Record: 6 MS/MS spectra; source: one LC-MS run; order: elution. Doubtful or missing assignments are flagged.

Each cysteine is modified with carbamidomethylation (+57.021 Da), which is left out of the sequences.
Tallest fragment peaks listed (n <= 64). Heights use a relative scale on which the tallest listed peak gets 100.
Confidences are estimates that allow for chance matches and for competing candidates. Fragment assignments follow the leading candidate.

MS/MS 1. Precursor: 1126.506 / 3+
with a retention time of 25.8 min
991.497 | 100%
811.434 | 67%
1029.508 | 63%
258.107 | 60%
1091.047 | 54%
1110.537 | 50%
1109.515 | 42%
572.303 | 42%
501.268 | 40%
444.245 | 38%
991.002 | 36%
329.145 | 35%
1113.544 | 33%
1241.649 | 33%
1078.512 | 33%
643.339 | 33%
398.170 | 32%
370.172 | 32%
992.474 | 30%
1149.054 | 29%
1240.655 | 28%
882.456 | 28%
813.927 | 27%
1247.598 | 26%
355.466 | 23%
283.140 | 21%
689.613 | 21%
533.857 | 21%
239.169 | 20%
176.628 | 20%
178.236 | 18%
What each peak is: y4+ 444.25 | y5+ +G 501.27 | y6+ +A 572.30 | y7+ +A 643.34 | y9+ +PA 811.43 | y10+ +A 882.46 | y13+ +KTE 1240.66 | y20++ 991.00 | y27++ 1247.60 | b3+ +AGE 258.11 | b4+ +A 329.15 | b5-H2O+ 398.17 | y13+ 13C 1241.65
Suggested sequence: AGEASAES[Phospho]TGAADGAAPEEGEAKKTEAPAAAGPEAK (55%) / AGEASAEST[Phospho]GAADGAAPEEGEAKKTEAPAAAGPEAK (20%) / AGEAS[Phospho]AESTGAADGAAPEEGEAKKTEAPAAAGPEAK (10%)
Organism: Mus musculus

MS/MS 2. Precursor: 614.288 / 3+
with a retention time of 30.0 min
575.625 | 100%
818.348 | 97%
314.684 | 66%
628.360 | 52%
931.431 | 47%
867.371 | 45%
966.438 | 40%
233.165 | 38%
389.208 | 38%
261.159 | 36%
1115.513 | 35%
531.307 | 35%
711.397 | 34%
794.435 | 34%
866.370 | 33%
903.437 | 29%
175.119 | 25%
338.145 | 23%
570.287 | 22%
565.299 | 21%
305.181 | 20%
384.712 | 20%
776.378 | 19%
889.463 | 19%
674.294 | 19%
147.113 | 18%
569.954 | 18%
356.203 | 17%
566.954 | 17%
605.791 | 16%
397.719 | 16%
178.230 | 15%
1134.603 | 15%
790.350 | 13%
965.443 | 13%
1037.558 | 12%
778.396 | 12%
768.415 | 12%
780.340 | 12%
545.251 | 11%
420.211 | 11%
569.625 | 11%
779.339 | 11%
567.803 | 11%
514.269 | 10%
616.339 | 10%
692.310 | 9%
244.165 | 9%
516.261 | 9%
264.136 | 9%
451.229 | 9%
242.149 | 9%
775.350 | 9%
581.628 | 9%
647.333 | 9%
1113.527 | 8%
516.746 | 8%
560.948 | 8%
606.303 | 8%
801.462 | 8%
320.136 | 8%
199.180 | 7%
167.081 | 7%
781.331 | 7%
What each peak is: y1+ +R 175.12 | y4+ +PKM 531.31 | y5+ +P 628.36 | y5++ 314.68 | b4+ 545.25 | b5+ +E 674.29 | b7+ +SG 818.35 | b8+ +I 931.43 | b9++ +T 516.75 | y6-H3PO4+ 711.40 | y6-H3PO4++ 356.20 | b10-H3PO4+ 1115.51 | a7+ 790.35 | a8+ 903.44 | parent-H3PO4+++ 581.63
Suggested sequence: RQEMESGITT[Phospho]PPKMR (99%)
Modified residues: phosphorylation on T10
Molecular formula: C72H126N23O27PS2
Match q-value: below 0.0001
Organism: Mus musculus
Order taken from the database: R1-M4, S6-G7, P12-M14
Likely interfering peptide: LFVSGACDASAK (2+, m/z 613.30): y1+ 147.11 | b2+ 261.16 | y3+ 305.18 | y8+ 779.34 | y9+ 866.37 | y10+ 965.44

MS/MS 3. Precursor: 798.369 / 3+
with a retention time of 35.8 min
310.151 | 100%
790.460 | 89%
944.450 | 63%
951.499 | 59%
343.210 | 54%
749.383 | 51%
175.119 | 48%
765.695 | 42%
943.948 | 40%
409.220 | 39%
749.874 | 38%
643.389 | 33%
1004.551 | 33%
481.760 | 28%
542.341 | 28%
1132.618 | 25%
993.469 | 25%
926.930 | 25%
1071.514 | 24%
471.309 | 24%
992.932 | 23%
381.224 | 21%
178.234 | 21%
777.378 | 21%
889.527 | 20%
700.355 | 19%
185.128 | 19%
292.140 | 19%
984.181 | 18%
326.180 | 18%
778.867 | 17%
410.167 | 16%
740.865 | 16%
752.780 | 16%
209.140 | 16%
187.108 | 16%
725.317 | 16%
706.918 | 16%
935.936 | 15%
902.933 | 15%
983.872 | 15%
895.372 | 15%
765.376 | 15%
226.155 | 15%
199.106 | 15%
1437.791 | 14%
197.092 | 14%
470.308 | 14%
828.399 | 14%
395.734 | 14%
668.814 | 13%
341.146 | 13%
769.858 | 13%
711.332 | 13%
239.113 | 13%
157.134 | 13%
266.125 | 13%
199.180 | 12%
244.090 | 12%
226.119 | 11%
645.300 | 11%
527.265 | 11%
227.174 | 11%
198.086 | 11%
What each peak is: y1+ +R 175.12 | y3+ +PA 343.21 | y4+ +K 471.31 | y5+ +A 542.34 | y6+ +T 643.39 | y7+ +F 790.46 | y7++ 395.73 | y8+ +V 889.53 | y9+ +D 1004.55 | y10+ +Q 1132.62 | y17++ 992.93 | b3+ +ATH 310.15 | b4+ +V 409.22 | b13++ 752.78 | y3-NH3+ 326.18 | y17-H3PO4++ 943.95 | b3-H2O+ 292.14 | a4+ 381.22 | internal KP 226.16 | internal TH 239.11 | internal PEN 341.15 | y17-H3PO4++ 13C 944.45
Suggested sequence: ATHVPENS[Phospho]DTEQDVFTAKPAR (65%) / ATHVPENSDT[Phospho]EQDVFTAKPAR (35%)

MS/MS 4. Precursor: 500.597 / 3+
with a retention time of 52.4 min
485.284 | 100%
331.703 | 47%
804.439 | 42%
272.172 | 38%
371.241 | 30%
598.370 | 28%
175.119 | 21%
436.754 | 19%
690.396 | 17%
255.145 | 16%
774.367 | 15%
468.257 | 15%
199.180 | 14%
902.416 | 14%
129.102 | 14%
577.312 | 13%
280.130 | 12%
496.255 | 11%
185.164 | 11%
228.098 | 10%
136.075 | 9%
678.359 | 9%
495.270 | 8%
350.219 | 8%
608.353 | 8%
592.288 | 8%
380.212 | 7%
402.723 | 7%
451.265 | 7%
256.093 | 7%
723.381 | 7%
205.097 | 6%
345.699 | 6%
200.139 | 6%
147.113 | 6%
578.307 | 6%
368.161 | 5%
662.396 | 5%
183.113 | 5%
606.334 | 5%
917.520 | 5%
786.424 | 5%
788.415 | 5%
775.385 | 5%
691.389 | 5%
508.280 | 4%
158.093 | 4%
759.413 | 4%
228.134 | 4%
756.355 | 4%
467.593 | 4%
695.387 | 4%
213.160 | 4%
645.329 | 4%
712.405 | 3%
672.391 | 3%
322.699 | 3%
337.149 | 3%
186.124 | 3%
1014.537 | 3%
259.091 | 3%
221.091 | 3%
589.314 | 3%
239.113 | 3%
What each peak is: y1+ +R 175.12 | y2+ +P 272.17 | y3+ +V 371.24 | y3++ 186.12 | y4+ +N 485.28 | y5+ +I 598.37 | y6+ +N 712.41 | b2+ +LV 213.16 | b3+ +H 350.22 | b4+ +T 451.27 | b8+ 902.42 | y1-NH3+ 158.09 | y2-NH3+ 255.15 | y4-NH3+ 468.26 | y6-NH3+ 695.39 | b6-H3PO4+ 577.31 | b7-H3PO4+ 690.40 | b7-H3PO4++ 345.70 | b8-H3PO4+ 804.44 | b8-H3PO4++ 402.72 | b9-H3PO4+ 917.52 | a2+ 185.16 | internal LN-CO 200.14 | internal LN 228.13 | internal HT 239.11
Suggested sequence: LVHTGS[Phospho]LNINVPR (98%)
Modified residues: phosphorylation on S6
Molecular formula: C62H107N20O21P
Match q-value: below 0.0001
Organism: Mus musculus
Order taken from the database: L1-V2, G5-L7

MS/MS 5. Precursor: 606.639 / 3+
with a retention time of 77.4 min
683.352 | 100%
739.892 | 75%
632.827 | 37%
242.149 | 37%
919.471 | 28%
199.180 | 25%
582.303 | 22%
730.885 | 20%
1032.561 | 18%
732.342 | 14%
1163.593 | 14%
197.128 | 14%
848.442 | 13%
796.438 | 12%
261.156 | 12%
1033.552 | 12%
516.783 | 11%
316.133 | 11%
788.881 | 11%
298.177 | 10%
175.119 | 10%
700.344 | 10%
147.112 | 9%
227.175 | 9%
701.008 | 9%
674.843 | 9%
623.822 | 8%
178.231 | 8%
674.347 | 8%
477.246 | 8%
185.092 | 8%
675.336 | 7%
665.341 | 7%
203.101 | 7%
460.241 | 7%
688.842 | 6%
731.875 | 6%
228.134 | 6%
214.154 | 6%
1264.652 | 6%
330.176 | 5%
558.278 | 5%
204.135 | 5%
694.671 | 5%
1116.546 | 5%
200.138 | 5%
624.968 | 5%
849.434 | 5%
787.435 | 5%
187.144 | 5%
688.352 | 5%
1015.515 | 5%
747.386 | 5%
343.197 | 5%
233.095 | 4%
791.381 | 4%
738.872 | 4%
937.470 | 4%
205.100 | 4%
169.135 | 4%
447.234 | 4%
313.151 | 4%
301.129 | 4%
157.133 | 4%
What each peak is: y1+ +K 147.11 | y2+ +G 204.14 | y3+ +G 261.16 | y13++ 732.34 | y14++ +L 788.88 | b3+ +GAI 242.15 | y4-H3PO4+ 330.18 | y5-H3PO4+ 477.25 | y7-H3PO4+ 747.39 | y8-H3PO4+ 848.44 | y9-H3PO4+ 919.47 | y9-H3PO4++ 460.24 | y10-H3PO4+ 1032.56 | y10-H3PO4++ 516.78 | y11-H3PO4+ 1163.59 | y11-H3PO4++ 582.30 | y12-H3PO4+ 1264.65 | y12-H3PO4++ 632.83 | y13-H3PO4++ 683.35 | y14-H3PO4++ 739.89 | y15-H3PO4++ 796.44 | a3+ 214.15 | internal TT-H2O 185.09 | internal IL-CO 199.18 | internal TT 203.10 | internal TM-CO 205.10 | internal IL 227.18 | internal TM 233.10
Suggested sequence: GAILTTMLATRNFS[Phospho]GGK (98%)
Modified residues: phosphorylation on S14
Molecular formula: C75H129N22O26PS
Organism: Mus musculus
Order taken from the database: G1-I3, T5-S14

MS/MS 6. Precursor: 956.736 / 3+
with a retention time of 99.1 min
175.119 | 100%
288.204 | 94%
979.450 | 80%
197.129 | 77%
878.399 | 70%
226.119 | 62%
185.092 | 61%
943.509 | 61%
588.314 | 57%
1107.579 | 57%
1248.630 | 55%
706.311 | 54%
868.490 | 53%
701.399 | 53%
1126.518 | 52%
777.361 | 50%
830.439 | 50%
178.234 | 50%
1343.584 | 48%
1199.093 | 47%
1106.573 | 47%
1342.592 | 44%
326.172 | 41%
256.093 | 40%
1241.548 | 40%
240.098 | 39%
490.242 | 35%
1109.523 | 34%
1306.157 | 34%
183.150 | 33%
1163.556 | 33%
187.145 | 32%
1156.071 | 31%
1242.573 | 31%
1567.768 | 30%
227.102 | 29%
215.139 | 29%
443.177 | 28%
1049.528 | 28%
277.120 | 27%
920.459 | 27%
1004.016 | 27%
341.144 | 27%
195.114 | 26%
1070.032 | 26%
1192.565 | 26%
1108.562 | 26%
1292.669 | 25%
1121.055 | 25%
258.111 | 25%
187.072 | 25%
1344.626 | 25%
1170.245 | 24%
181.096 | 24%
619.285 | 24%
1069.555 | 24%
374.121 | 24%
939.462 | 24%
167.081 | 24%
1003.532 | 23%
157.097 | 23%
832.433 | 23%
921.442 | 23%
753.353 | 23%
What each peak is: y1+ +R 175.12 | y3+ +WE 490.24 | y4+ +E 619.29 | y5+ +S 706.31 | y6+ +A 777.36 | y7+ +T 878.40 | y8+ +T 979.45 | y9+ +F 1126.52 | y10+ +D 1241.55 | y11+ +T 1342.59 | b2+ +[Acetyl]-AA 185.09 | b2-H2O+ 167.08 | a2+ 157.10 | internal EPES 443.18 | y11+ 13C 1343.58
Suggested sequence: [Acetyl]-AADS[Phospho]EPESEVFEITDFTTASEWER (60%) / [Acetyl]-AADSEPES[Phospho]EVFEITDFTTASEWER (30%)
Organism: Mus musculus

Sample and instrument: The sample comes from Mus musculus. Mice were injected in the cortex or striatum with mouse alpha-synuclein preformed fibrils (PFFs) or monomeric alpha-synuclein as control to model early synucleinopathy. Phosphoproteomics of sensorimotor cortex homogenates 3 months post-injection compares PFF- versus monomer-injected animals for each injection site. Sample details: strain: C57; material: sensorimotor cortex homogenate; treatment: monomeric alpha-synuclein (control); time: 3 months post-injection; extract: phosphopeptide enrichment (PolyMAC). Digestion of the proteins employed trypsin. Instrument = Orbitrap Fusion Lumos; fragmentation = HCD.